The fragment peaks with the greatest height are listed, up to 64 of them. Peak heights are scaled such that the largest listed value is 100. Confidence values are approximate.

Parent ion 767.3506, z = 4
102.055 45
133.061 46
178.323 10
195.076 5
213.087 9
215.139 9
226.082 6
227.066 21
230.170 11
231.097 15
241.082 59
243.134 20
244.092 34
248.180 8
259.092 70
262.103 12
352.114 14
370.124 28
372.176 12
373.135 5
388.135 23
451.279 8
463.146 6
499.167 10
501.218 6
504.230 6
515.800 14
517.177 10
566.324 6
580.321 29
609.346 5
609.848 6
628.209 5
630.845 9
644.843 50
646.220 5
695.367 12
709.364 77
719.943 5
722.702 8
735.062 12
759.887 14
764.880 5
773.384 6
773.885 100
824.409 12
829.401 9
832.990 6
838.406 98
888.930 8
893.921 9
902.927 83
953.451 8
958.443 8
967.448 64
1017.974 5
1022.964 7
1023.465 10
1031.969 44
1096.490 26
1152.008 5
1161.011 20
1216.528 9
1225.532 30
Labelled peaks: y1 133.061 | y2 262.103 | y4 504.230 | b4 2+ 451.279 | b5 2+ 515.800 | b6 2+ 580.321 | b7 2+ 644.843 | b8 2+ 709.364 | b9 2+ 773.885 | b10 2+ 838.406 | b11 2+ 902.927 | b12 2+ 967.448 | b13 2+ 1031.969 | b14 2+ 1096.490 | b15 2+ 1161.011 | b16 2+ 1225.532 | y2-H2O 244.092 | y3-H2O 373.135 | b9-H2O 2+ 764.880 | b10-H2O 2+ 829.401 | b11-H2O 2+ 893.921 | b12-H2O 2+ 958.443 | b13-H2O 2+ 1022.964 | b13-NH3 2+ 1023.465 | b15-H2O 2+ 1152.008 | b16-H2O 2+ 1216.528 | int EI-CO 215.139 | int EE-CO 231.097 | int EE-H2O 241.082 | int EI 243.134 | int EE 259.092 | int EEE-H2O 370.124 | int EEI 372.176 | int EEE 388.135 | int EEEI 501.218 | int EEEE 517.177 | immonium E 102.055 | whole tag 230.170
Best match: [TMT6plex]-K[TMT6plex]QGEEEEEEEEEEEEEILEEN [99%]
PTMs: a TMT 6/10/11-plex tag on the N-terminus and a TMT 6/10/11-plex tag on K1
Formula: C120[13C]8H198N26[15N]2O58
Precursor mass error: +3.9 ppm
Matched intensity: 84%
Protein's organism: Mus musculus
Peptide ends: one end was not made by the enzyme
Order taken from the database: K1-E4, L18-E19

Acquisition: The sample is from Mus musculus. Proteolytic enzyme: trypsin. Tandem mass spectra were obtained on Orbitrap Fusion Lumos.